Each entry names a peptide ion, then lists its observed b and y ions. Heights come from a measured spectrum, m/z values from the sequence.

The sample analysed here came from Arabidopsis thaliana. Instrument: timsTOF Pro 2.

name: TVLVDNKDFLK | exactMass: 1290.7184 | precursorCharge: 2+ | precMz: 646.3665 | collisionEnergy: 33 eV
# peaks
522.292 907 (y4), 650.387 907 (y5), 764.430 999 (y6), 879.457 588 (y7), 885.468 604 (b8),
978.525 588 (y8), 1032.536 646 (b9), 1091.609 957 (y9)
END

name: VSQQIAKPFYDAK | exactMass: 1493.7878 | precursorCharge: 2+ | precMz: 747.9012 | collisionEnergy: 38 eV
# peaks
315.166 999 (b3), 443.225 505 (b4), 496.240 684 (y4), 556.309 392 (b5), 643.309 321 (y5),
740.361 606 (y6), 939.493 624 (y8), 1052.578 399 (y9), 1180.636 178 (y10), 1277.652 113 (b11),
1348.690 202 (b12)
END

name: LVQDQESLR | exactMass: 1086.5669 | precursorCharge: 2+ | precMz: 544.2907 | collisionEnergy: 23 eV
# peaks
288.203 705 (y2), 375.235 971 (y3), 504.278 406 (y4), 632.336 604 (y5), 747.363 768 (y6),
875.422 999 (y7), 974.490 203 (y8)
END

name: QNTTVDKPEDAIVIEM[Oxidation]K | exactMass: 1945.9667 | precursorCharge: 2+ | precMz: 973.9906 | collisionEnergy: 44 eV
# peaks
423.191 999 (y3), 536.275 776 (y4), 635.343 564 (y5), 1128.517 694 (b10), 1160.587 964 (y10),
1288.682 411 (y11), 1312.638 517 (b12), 1524.790 259 (b14)
END

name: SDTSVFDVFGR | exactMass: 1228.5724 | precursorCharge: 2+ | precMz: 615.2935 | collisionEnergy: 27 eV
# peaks
304.114 870 (b3), 379.209 647 (y3), 490.214 496 (b5), 593.304 568 (y5), 637.283 999 (b6),
740.373 474 (y6), 752.310 439 (b7), 839.441 604 (y7), 926.473 618 (y8)
END

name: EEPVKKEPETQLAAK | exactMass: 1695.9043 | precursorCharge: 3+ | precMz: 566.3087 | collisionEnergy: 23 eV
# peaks
631.377 699 (y6), 719.917 999 (y13++), 760.420 683 (y7), 784.438 639 (y14++), 857.473 458 (y8),
986.515 518 (y9), 1242.705 488 (y11)
END

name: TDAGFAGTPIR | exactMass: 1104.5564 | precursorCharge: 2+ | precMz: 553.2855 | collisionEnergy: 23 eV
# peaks
288.119 298 (b3), 345.140 279 (b4), 385.256 337 (y3), 486.303 178 (y4), 492.209 454 (b5),
543.325 999 (y5), 563.246 454 (b6), 614.362 399 (y6), 721.315 279 (b8), 761.430 525 (y7),
818.452 298 (y8), 889.489 409 (y9), 1004.516 282 (y10)
END

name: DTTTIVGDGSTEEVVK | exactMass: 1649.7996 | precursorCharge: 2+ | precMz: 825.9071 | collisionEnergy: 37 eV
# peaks
419.177 984 (b4), 532.261 862 (b5), 631.330 724 (b6), 704.383 587 (y6), 791.415 999 (y7),
848.436 541 (y8), 963.463 534 (y9), 1020.484 907 (y10), 1119.553 618 (y11)
END

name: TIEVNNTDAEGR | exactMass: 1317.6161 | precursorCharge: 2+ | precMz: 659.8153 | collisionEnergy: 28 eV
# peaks
232.140 812 (y2), 443.250 733 (b4), 547.247 244 (y5), 557.293 999 (b5), 762.338 668 (y7),
772.384 985 (b7), 876.381 992 (y8), 975.449 532 (y9), 1087.490 165 (b10), 1104.492 460 (y10)
END

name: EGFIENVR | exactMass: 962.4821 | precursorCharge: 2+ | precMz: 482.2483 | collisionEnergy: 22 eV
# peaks
274.187 999 (y2), 388.230 614 (y3), 517.273 459 (y4), 630.357 422 (y5), 777.425 363 (y6),
834.447 688 (y7)
END

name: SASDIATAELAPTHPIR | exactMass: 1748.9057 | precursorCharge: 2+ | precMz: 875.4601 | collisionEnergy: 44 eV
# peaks
361.135 336 (b4), 385.256 386 (y3), 474.219 692 (b5), 545.257 440 (b6), 646.304 381 (b7),
717.341 430 (b8), 720.415 999 (y6), 791.452 381 (y7), 846.384 302 (b9), 904.536 410 (y8),
959.468 282 (b10), 1030.505 623 (b11), 1033.579 633 (y9), 1104.616 490 (y10), 1205.664 188 (y11),
1276.701 252 (y12)
END

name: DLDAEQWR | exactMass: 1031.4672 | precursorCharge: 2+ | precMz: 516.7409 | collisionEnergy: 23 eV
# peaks
229.118 600 (b2), 344.145 797 (b3), 361.198 641 (y2), 415.182 635 (b4), 544.225 375 (b5),
618.299 514 (y4), 689.337 953 (y5), 804.363 999 (y6)
END

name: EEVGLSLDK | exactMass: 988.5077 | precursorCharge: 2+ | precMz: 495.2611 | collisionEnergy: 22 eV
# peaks
259.092 184 (b2), 375.224 309 (y3), 415.182 382 (b4), 462.256 446 (y4), 575.340 270 (y5),
632.361 999 (y6), 731.430 690 (y7)
END